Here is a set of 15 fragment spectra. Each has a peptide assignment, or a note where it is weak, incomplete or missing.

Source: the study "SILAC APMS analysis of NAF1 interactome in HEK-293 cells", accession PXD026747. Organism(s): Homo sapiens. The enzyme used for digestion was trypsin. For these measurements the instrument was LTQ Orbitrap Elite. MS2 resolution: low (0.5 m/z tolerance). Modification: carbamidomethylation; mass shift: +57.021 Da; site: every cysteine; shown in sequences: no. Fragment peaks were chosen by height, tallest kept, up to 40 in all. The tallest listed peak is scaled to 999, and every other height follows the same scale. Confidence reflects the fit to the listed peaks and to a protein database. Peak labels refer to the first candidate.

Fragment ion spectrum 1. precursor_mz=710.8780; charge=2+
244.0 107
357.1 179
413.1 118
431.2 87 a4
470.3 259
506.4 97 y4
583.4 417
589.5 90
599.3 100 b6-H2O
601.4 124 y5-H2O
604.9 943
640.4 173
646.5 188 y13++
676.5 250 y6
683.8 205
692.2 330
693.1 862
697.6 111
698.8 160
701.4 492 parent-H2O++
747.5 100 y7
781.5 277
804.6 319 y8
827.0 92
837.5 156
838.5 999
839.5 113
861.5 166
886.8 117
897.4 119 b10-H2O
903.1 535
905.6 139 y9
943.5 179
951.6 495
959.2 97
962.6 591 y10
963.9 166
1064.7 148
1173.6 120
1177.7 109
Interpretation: EDDVGTGAGLLEIK(+4)
Posterior probability: 99%
Molecular formula: C60H97[2H]4N15O24
Monoisotopic mass: 1419.7395 Da
Bonds covered: 7 of 13
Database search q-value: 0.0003
Measured neutral mass: 1419.741 Da

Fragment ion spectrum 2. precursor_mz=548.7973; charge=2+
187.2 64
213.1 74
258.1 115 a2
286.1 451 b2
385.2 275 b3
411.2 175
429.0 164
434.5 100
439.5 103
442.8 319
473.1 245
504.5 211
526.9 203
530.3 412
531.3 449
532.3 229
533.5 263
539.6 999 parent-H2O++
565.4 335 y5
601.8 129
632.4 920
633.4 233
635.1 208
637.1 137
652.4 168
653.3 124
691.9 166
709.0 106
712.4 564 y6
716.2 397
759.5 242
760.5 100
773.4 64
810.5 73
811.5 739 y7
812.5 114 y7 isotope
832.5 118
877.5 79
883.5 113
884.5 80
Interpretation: VWVFPEGTR(+6)
Posterior probability: 55%
Measured neutral mass: 1095.580 Da

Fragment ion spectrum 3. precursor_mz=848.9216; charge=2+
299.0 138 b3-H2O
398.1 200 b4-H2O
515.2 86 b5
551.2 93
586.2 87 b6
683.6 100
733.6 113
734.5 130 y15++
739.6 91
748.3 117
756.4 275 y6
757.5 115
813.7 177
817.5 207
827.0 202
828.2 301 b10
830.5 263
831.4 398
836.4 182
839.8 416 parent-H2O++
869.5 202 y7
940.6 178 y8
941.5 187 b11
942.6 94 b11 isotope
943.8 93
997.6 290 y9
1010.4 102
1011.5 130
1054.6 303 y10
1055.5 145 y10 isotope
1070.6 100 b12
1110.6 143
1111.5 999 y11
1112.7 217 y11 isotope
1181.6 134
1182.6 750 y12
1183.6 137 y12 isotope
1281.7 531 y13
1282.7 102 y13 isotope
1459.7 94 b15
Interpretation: NDSVVAGGGAIEM(ox)ELSK(+4)
Posterior probability: 99%
Molecular formula: C69H113[2H]4N19O28S
Monoisotopic mass: 1695.8287 Da
Bonds covered: 11 of 16
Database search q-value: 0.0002
Measured neutral mass: 1695.829 Da

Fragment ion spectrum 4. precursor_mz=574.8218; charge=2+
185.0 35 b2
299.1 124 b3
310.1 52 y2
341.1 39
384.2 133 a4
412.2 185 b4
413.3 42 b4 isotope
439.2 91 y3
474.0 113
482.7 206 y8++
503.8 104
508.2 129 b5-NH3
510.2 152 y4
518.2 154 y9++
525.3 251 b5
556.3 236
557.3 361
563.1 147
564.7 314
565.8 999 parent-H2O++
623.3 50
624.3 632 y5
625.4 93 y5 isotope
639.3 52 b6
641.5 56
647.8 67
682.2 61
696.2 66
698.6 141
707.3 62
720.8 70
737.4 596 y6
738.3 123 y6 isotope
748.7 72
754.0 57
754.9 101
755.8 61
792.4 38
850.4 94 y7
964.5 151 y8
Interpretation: LANLINAEER(+6)
Posterior probability: 99%
Molecular formula: C42[13C]6H83N15O17
Monoisotopic mass: 1147.6293 Da
Bonds covered: 8 of 9
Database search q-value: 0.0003
Measured neutral mass: 1147.629 Da

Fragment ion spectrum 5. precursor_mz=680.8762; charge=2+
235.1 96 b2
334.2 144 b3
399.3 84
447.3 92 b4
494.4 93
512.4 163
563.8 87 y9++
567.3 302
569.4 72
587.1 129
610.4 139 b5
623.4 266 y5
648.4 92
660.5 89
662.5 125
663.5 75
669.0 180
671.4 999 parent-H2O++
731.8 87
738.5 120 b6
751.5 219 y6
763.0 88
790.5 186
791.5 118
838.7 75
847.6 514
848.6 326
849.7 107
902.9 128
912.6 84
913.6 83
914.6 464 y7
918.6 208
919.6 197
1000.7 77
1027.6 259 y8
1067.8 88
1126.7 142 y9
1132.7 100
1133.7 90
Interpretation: YAVLYQPLFDK(+4)
Posterior probability: 99%
Molecular formula: C67H93[2H]4N13O17
Monoisotopic mass: 1359.7376 Da
Bonds covered: 5 of 10
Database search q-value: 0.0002
Measured neutral mass: 1359.738 Da

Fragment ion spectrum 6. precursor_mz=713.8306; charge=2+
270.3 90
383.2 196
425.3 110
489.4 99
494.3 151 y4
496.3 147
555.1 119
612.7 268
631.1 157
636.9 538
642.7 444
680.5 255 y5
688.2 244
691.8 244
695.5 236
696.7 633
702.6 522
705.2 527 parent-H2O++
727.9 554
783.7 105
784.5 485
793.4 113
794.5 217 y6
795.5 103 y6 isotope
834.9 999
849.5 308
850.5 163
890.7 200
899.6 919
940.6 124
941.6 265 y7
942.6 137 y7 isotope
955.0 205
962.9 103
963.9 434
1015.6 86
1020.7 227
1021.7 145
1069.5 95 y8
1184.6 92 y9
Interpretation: GGQDQFNWEDVK(+4)
Posterior probability: 90%
Molecular formula: C62H83[2H]4N17O22
Monoisotopic mass: 1425.6463 Da
Bonds covered: 6 of 11
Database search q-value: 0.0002
Measured neutral mass: 1425.647 Da

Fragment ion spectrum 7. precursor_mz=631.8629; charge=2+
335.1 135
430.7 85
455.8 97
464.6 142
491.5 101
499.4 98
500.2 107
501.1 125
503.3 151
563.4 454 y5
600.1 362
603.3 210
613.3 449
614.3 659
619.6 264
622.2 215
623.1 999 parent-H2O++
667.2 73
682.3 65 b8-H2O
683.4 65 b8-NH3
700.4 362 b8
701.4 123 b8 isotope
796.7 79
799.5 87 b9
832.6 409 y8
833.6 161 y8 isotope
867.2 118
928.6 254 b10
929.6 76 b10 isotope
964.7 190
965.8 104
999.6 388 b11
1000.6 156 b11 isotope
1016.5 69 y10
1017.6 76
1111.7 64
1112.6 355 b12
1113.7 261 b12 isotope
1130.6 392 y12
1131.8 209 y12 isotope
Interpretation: K(+4)GGPSPGDVEAIK(+4)
Posterior probability: 99%
Molecular formula: C54H83[2H]8N15O19
Monoisotopic mass: 1261.7118 Da
Bonds covered: 8 of 12
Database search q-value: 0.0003
Measured neutral mass: 1261.711 Da

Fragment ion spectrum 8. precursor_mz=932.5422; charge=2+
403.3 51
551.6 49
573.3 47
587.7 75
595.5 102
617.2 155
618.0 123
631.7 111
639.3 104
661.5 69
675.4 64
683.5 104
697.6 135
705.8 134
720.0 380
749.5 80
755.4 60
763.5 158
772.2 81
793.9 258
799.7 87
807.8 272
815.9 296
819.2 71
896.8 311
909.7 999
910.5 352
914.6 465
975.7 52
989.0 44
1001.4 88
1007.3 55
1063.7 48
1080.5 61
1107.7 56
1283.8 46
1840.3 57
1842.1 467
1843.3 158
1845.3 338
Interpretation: not identified
Measured neutral mass: 1863.070 Da

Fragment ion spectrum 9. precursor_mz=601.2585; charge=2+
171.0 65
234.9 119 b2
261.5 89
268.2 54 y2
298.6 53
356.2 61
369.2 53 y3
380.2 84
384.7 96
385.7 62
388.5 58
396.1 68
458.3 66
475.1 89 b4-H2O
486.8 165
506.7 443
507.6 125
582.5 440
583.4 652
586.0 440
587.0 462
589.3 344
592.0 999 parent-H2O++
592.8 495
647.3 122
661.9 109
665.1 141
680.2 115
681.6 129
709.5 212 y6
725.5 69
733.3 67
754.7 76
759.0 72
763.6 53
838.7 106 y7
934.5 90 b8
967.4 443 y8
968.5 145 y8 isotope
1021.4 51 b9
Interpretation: SM(ox)EEDPQTSR(+6)
Posterior probability: 99%
Molecular formula: C39[13C]6H74N14O22S
Monoisotopic mass: 1200.5024 Da
Bonds covered: 6 of 9
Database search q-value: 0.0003
Measured neutral mass: 1200.502 Da

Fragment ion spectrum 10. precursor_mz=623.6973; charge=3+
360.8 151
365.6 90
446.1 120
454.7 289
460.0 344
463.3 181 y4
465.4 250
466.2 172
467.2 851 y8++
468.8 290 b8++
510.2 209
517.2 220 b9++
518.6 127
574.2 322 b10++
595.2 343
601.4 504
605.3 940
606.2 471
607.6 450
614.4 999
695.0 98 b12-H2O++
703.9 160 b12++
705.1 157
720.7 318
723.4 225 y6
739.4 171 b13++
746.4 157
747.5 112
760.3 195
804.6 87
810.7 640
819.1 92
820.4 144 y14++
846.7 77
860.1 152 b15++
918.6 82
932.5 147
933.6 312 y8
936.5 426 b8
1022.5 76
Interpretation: DNTIEHLLPLFLAQLK(+4)
Posterior probability: 85%
Molecular formula: C87H137[2H]4N21O24
Monoisotopic mass: 1868.0709 Da
Bonds covered: 7 of 15
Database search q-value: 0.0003
Measured neutral mass: 1868.070 Da

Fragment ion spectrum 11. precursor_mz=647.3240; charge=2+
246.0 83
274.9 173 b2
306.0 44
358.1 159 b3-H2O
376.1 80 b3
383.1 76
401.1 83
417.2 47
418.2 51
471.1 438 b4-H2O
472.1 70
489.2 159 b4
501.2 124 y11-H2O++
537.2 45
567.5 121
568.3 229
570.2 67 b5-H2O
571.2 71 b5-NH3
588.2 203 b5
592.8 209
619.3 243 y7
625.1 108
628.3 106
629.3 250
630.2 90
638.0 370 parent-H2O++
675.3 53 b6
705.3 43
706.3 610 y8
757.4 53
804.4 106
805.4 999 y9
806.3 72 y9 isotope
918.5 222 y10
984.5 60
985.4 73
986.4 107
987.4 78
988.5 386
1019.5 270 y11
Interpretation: NCTIVSPDAGGAK(+4)
Posterior probability: 90%
Molecular formula: C52H84[2H]4N16O20S
Monoisotopic mass: 1292.6333 Da
Bonds covered: 5 of 12
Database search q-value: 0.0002
Measured neutral mass: 1292.633 Da

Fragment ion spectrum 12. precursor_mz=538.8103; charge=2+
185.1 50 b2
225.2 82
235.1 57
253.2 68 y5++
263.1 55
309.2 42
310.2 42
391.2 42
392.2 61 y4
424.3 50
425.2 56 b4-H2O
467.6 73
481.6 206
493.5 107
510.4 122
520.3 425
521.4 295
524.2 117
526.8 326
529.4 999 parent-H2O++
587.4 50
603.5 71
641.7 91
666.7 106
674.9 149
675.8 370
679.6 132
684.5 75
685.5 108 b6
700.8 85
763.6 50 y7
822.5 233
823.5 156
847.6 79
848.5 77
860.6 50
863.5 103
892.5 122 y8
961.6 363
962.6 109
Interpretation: ALEEELAGLK(+4)
Posterior probability: 35%
Measured neutral mass: 1075.606 Da

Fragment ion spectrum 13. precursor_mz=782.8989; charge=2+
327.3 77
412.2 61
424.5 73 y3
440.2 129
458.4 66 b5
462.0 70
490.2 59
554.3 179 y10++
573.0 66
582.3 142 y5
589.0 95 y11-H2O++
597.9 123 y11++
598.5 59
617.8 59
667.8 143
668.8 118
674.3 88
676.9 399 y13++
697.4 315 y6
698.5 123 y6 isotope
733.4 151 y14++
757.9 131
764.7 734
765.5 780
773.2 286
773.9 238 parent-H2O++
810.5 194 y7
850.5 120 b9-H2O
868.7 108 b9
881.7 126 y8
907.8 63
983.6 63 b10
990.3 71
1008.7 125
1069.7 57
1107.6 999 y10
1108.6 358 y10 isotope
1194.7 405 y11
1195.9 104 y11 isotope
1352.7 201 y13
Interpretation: VLGTSPEAIDSAENR(+6)
Posterior probability: 99%
Molecular formula: C58[13C]6H107N19O26
Monoisotopic mass: 1563.7836 Da
Bonds covered: 9 of 14
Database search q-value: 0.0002
Measured neutral mass: 1563.783 Da

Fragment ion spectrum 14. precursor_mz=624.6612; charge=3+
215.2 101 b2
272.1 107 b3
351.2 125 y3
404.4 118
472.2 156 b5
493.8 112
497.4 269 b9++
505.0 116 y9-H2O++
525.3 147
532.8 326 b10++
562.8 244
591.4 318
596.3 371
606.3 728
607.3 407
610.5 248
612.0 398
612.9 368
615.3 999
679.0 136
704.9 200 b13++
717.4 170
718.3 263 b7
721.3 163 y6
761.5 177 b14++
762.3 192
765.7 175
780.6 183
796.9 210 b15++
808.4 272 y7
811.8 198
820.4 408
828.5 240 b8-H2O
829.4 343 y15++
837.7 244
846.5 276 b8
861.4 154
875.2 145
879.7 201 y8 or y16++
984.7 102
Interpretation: ITGEAFVQFASQELAEK(+4)
Posterior probability: 99%
Molecular formula: C84H126[2H]4N20O28
Monoisotopic mass: 1870.9615 Da
Bonds covered: 11 of 16
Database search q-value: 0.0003
Measured neutral mass: 1870.962 Da

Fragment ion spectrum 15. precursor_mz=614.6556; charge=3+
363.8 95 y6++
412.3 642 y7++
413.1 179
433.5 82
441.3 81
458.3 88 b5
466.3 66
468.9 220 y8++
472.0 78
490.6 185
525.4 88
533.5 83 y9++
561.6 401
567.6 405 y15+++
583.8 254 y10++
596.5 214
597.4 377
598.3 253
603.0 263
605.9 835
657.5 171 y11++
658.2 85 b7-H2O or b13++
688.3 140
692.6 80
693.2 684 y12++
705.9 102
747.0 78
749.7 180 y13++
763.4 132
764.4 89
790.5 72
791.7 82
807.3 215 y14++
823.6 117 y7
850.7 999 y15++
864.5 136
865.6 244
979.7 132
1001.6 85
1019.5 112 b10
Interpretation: AASDIAM(ox)TELPPTHPIR(+6)
Posterior probability: 99%
Molecular formula: C73[13C]6H130N22O26S
Monoisotopic mass: 1840.9449 Da
Bonds covered: 10 of 16
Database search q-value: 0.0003
Measured neutral mass: 1840.945 Da